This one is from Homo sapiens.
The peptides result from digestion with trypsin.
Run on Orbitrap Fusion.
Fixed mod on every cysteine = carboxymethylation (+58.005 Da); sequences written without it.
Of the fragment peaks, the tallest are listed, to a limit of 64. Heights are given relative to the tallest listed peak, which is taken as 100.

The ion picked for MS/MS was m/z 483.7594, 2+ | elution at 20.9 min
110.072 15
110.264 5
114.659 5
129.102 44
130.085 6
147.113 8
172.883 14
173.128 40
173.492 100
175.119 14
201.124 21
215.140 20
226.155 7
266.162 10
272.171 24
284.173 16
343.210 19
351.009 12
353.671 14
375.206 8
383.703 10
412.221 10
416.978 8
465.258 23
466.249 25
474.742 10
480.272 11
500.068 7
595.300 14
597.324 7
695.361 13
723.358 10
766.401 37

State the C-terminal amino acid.
Residue: arginine (R).

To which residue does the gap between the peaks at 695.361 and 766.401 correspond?
That is a gap of 71.040, so it matches alanine (A) (residue mass 71.037).

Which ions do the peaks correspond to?
ion	m/z
y1+ +R	175.119
y3+ +PA	343.210
y4+ +H	480.272
y6+ +TN	695.361
y7+ +A	766.401
y7++	383.703
b2+ +SL	201.124
a2+	173.128
Imm-H	110.072

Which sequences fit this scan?
SLATNHPAR
Estimated confidence: near certain
Alternative assignments: -

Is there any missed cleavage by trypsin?
None were missed.